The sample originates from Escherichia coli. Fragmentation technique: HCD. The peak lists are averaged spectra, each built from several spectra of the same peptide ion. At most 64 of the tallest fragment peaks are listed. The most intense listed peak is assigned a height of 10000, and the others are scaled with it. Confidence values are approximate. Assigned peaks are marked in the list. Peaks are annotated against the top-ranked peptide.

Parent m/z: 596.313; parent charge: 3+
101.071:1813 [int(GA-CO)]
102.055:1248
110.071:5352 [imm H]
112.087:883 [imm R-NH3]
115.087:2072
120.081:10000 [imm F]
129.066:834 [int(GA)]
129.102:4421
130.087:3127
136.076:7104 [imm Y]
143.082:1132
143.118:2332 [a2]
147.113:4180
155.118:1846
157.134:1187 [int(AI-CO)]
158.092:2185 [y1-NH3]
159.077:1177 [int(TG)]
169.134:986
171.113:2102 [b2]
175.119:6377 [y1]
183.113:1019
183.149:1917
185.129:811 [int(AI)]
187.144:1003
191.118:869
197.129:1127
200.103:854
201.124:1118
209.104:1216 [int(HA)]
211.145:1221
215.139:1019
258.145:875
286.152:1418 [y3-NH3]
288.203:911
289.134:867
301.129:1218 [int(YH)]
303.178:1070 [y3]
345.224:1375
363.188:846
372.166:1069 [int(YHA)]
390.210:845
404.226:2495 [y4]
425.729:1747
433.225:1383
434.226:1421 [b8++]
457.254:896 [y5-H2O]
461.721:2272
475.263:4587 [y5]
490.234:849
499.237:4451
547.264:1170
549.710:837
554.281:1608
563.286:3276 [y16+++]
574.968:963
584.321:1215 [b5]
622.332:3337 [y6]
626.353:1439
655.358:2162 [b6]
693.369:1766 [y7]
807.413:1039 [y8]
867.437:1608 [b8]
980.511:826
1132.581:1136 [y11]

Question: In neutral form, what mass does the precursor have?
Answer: First m/z − 1.00728, then × 3: 1785.917 Da.

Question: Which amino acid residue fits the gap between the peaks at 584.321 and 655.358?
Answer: A gap of 71.037 fits alanine (A), residue mass 71.037.

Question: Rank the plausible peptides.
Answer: VAIYHAPDINAFATGAR
Estimated confidence: 99%
Alternative assignments: none in contention